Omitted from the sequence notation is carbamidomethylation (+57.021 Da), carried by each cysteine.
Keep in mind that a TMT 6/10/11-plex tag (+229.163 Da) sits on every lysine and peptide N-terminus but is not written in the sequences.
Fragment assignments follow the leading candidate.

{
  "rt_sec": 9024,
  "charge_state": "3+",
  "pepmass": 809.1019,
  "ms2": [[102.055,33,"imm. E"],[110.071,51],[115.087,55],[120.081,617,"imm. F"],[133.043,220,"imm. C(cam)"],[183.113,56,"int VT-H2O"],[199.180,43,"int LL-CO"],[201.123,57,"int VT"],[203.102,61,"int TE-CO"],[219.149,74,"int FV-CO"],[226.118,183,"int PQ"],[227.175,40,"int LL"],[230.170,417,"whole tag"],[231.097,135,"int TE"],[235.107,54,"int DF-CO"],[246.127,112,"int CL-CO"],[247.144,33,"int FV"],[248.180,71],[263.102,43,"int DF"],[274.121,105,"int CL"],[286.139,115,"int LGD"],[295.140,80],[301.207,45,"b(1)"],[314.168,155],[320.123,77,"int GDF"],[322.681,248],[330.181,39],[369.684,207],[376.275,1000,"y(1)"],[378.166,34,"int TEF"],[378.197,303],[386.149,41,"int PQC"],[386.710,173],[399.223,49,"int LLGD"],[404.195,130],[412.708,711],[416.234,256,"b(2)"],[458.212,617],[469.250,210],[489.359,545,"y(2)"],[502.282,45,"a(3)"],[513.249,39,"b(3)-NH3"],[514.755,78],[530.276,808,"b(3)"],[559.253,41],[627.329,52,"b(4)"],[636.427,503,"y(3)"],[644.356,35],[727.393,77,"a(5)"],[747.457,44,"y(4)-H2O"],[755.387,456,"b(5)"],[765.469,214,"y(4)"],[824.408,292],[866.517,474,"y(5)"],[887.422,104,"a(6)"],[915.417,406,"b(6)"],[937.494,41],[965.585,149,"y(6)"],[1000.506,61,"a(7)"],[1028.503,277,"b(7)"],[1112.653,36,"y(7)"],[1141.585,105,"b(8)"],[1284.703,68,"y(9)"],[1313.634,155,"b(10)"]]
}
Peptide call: ADNPQCLLGDFVTEFLK
Estimated probability: 99%
Could also be: none
Modified residues: only the fixed ones
Molecular formula: C104[13C]8H175N23[15N]2O32S
Theoretical neutral mass: 2424.2765 Da
Matched intensity: 71%
Bonds covered: 15 of 16
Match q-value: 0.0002
Precursor neutral mass: 2424.284 Da

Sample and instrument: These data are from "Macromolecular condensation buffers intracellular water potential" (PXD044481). The sample originates from Mus musculus. Sample conditions: material: primary lung fibroblasts; tmt channels: control, hypoosmotic, hyperosmotic, low temperature, high temperature (duplicates) mixed in one run. The enzyme used for digestion was trypsin. Note that the data were acquired on Q Exactive with HCD fragmentation.